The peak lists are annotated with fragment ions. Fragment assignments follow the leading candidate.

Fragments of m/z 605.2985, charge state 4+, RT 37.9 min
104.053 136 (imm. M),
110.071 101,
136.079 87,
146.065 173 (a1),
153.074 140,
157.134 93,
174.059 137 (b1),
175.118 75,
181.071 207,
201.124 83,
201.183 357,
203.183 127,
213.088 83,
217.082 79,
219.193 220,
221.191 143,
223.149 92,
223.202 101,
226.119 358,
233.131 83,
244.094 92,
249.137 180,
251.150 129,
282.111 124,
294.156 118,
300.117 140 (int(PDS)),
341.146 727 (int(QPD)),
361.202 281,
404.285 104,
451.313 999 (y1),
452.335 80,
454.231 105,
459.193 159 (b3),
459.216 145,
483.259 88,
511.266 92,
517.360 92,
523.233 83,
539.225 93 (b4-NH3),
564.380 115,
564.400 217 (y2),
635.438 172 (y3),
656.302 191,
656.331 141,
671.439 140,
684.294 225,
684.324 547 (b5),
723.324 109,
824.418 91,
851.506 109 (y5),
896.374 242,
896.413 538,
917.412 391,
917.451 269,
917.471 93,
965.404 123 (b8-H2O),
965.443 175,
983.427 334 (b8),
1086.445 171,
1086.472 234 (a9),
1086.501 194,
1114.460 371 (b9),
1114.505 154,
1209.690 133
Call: [+42.0106]-MERPQPDSMPQDLSEALK[+304.2054]
Assignment confidence: confident
Elemental formula: C95[13C]7H168N27[15N]O35S2
Calculated mass: 2417.1874 Da
Mass error: -9.3 ppm
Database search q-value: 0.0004
Protein match: Heme oxygenase (HMOX1, A0ABI7Z282)
Position in protein: 1-18
Species: Felis catus

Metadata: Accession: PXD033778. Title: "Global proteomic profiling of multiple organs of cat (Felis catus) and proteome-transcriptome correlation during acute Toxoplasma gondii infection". Sample organism: Felis catus. Experimental condition: time: 7 days post-infection. Proteins were digested with trypsin. The data come from TripleTOF 5600.